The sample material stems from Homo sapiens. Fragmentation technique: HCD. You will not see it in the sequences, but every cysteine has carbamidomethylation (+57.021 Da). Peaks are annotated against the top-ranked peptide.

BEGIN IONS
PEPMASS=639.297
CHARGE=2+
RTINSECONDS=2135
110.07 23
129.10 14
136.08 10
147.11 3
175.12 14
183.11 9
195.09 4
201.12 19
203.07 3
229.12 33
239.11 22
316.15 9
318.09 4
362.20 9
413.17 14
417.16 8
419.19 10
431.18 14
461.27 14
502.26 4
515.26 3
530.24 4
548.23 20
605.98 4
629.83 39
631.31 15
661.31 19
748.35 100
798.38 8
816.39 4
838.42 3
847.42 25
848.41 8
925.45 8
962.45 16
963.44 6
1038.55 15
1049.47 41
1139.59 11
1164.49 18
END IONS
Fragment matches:
* 175.12 = y1 +R
* 419.19 = y3 +ED
* 548.23 = y4 +E
* 661.31 = y5 +L
* 748.35 = y6 +S
* 847.42 = y7 +V
* 962.45 = y8 +D
* 1049.47 = y9 +S
* 1164.49 = y10 +D
* 229.12 = b2 +LD
* 316.15 = b3 +S
* 431.18 = b4 +D
* 530.24 = b5 +V
* 413.17 = b4-H2O
* 201.12 = a2
* 203.07 = internal DS
* 318.09 = internal DSD
* 417.16 = internal DSDV
Candidate: LDSDVSLEEDR (confidence 99%)
PTMs: none
Protein: Voltage-dependent L-type calcium channel subunit beta-3 (CACNB3, P54284)
Species: Homo sapiens
Neutral mass: 1276.579 Da
Order not fixed by the main ion series: E9-D10